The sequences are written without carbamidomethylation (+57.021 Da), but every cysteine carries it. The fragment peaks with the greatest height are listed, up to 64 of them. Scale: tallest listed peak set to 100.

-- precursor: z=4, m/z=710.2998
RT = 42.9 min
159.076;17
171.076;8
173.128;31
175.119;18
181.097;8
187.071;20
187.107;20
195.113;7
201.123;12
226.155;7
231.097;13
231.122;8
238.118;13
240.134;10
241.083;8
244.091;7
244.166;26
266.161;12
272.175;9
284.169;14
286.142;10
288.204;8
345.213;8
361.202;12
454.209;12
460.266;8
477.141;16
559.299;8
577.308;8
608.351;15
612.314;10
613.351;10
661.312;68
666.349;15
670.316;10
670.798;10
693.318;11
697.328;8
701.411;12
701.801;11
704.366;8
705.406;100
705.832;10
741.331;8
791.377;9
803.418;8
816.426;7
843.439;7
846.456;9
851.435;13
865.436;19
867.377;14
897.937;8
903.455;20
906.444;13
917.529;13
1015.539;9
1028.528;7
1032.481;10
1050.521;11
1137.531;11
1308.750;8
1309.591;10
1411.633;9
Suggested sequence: DAVNSCDITEYCTGDSGQCPPNLHK
Certainty: 90%
PTMs: only the fixed ones
Error: +0.4 ppm
Matched intensity: 33%
Taxon: Mus musculus
Neutral mass: 2837.170 Da
Peaks accounted for: 284.169 is y(2), 608.351 is y(5), 705.406 is y(6), 865.436 is y(7), 1050.521 is y(9), 1137.531 is y(10), 1309.591 is y(12), 705.832 is y(13)++, 867.377 is y(15)++, 187.071 is b(2), 286.142 is b(3), 266.161 is y(2)-H2O, 159.076 is a(2), 477.141 is int NSCD, 559.299 is int PPNLH

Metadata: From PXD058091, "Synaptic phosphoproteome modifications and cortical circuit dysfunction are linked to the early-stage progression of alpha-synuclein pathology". Species: Mus musculus. Sample details: strain: C57; material: sensorimotor cortex homogenate; treatment: alpha-synuclein preformed fibrils; time: 3 months post-injection; extract: phosphopeptide enrichment (PolyMAC). Digest: trypsin. MS2 spectra: HCD, acquired on Orbitrap Fusion Lumos.